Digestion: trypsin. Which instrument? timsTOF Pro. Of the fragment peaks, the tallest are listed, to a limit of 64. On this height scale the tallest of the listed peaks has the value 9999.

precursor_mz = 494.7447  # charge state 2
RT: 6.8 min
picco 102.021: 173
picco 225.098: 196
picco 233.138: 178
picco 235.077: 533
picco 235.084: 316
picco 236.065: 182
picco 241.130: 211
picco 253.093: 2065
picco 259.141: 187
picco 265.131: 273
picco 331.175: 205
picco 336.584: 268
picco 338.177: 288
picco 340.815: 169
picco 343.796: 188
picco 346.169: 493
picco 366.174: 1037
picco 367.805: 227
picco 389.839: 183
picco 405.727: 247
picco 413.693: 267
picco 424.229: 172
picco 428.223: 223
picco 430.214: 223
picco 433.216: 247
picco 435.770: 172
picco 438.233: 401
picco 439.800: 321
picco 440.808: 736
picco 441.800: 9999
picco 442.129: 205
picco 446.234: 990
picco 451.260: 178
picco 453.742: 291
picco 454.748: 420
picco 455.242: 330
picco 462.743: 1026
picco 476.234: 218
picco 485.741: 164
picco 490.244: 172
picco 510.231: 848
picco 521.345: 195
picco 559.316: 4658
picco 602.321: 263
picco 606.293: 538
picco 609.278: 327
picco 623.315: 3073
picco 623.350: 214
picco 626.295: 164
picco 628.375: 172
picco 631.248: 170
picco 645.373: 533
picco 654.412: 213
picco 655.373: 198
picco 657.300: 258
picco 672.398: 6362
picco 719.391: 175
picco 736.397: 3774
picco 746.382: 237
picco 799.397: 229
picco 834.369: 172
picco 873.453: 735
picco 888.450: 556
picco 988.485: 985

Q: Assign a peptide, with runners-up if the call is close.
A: DHLLM(+15.99)STR, probability 99%

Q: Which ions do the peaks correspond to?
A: 510.23 = y_4, 623.32 = y_5, 736.40 = y_6, 873.45 = y_7, 253.09 = b_2, 366.17 = b_3, 626.30 = b_5, 259.14 = y_2-17, 346.17 = y_3-17, 446.23 = y_4-64, 559.32 = y_5-64, 606.29 = y_5-17, 672.40 = y_6-64, 428.22 = y_7-18^2, 235.08 = b_2-18, 225.10 = a_2, 338.18 = a_3, 462.74 = prec-64^2, 485.74 = prec-18^2, 988.49 = prec

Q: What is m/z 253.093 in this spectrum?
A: You are looking at b_2 at m/z 253.093, which corresponds to the first 2 residues (DH), charge 1+.

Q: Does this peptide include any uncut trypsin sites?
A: No, none.

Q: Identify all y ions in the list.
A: y4, y5, y6 and y7.

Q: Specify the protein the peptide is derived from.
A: Lipocalin 15 (LCN15, A0AAA9T3V5), residues 54 to 61.